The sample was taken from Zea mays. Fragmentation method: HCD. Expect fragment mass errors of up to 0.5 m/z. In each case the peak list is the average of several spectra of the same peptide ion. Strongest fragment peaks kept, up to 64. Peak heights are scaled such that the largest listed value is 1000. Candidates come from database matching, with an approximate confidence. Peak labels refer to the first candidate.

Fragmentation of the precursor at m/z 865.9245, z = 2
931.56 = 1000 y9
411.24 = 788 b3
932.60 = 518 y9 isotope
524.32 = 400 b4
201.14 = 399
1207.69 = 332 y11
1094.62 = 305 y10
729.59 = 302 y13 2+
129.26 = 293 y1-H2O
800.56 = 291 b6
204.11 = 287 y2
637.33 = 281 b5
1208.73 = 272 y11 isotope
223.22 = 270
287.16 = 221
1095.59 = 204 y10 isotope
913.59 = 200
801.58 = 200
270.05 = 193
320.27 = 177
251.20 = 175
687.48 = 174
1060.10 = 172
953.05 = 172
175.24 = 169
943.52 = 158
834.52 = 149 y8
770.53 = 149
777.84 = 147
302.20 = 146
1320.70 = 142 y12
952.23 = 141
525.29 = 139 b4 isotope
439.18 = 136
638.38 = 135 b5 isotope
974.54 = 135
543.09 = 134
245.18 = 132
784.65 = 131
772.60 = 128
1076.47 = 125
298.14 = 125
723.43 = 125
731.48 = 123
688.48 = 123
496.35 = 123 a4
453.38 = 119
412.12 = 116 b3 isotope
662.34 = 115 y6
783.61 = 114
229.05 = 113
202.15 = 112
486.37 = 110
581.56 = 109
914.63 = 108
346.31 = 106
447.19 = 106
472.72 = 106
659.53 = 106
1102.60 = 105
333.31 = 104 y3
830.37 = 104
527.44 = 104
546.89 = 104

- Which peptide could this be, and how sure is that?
  * IC[Carbamidomethyl]HILYPGDESLEGK: 0.99